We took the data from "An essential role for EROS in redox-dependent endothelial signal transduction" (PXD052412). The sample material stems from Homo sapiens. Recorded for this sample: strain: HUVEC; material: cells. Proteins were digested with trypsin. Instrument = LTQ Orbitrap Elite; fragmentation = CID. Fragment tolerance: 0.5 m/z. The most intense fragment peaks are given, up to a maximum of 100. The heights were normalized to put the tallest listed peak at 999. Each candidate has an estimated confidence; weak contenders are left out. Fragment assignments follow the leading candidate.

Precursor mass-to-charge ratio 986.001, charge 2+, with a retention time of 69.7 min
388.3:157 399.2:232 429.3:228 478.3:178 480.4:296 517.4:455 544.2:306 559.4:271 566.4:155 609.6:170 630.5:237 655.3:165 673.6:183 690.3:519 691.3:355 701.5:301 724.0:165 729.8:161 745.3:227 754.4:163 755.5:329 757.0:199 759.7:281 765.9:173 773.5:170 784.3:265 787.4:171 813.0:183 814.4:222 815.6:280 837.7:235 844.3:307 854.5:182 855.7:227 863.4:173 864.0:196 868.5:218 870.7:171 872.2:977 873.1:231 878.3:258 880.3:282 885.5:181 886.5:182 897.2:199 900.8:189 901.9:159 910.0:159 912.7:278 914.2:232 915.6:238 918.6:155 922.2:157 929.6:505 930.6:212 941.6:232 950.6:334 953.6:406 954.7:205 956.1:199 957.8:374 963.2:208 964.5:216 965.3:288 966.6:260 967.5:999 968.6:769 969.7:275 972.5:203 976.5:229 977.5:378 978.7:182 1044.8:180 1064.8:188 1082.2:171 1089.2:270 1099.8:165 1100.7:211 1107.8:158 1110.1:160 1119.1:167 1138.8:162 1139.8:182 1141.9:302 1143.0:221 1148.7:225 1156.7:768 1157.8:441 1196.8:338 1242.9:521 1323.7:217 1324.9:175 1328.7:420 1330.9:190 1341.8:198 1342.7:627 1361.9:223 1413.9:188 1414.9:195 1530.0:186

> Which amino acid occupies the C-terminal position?
Lysine, symbol K.

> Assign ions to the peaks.
388.3 y4 | 517.4 y5 +E | 630.5 y6 +I | 701.5 y7 +A | 929.6 y9 +DL | 1099.8 y11 +GL | 1156.7 y12 +G | 1342.7 y14 +GE | 1413.9 y15 +A | 815.6 b8 | 1341.8 b14 | 854.5 b9-H2O | 1323.7 b14-H2O | 787.4 a8 | 930.6 y9 13C | 1157.8 y12 13C | 1414.9 y15 13C

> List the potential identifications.
IVTEDAGEGGLDLAIEGPSK (0.99)

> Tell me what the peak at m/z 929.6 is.
Assignment for m/z 929.6: y9, i.e. the last 9 residues (DLAIEGPSK), charge 1+.

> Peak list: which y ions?
y4, y5, y6, y7, y9, y11, y12, y14 and y15.

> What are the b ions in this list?
b8 and b14.